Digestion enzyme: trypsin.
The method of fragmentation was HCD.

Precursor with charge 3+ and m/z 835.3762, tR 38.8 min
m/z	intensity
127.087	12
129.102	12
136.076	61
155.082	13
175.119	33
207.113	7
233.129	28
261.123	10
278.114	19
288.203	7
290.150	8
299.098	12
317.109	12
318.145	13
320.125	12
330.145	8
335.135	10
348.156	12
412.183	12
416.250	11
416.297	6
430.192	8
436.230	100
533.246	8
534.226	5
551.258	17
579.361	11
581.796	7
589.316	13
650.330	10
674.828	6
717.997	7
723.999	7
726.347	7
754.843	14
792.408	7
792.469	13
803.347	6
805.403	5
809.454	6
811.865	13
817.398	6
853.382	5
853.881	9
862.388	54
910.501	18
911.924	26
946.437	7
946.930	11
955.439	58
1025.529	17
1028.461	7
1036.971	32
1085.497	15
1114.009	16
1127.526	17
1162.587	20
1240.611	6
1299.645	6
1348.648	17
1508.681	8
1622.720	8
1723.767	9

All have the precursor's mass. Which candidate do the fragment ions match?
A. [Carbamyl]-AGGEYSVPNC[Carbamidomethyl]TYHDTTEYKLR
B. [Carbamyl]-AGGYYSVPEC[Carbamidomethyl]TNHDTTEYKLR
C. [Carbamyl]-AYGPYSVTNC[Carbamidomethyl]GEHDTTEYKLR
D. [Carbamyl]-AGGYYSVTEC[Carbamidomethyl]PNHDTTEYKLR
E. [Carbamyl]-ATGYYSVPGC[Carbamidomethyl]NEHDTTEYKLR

The answer is C, [Carbamyl]-AYGPYSVTNC[Carbamidomethyl]GEHDTTEYKLR. The matched b and y ions number 9 for A, 9 for B, 24 for C, 9 for D and 11 for E.

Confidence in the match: almost certain
Assignments: 175.12 y1 | 288.20 y2 | 416.30 y3 | 579.36 y4 | 809.45 y6 | 910.50 y7 | 1025.53 y8 | 1162.59 y9 | 581.80 y9²⁺ | 1348.65 y11 | 674.83 y11²⁺ | 1508.68 y12 | 754.84 y12²⁺ | 1622.72 y13 | 811.87 y13²⁺ | 1723.77 y14 | 862.39 y14²⁺ | 911.92 y15²⁺ | 955.44 y16²⁺ | 1036.97 y17²⁺ | 1085.50 y18²⁺ | 724.00 y18³⁺ | 1114.01 y19²⁺ | 278.11 b2 | 335.14 b3 | 803.35 y13-NH3²⁺ | 853.38 y14-H2O²⁺ | 853.88 y14-NH3²⁺ | 946.44 y16-H2O²⁺ | 946.93 y16-NH3²⁺ | 1028.46 y17-NH3²⁺ | 127.09 int. GP-CO | 155.08 int. GP | 233.13 int. PY-CO | 261.12 int. PY | 318.15 int. YGP | 330.15 int. PYS-H2O | 348.16 int. PYS | 136.08 Imm-Y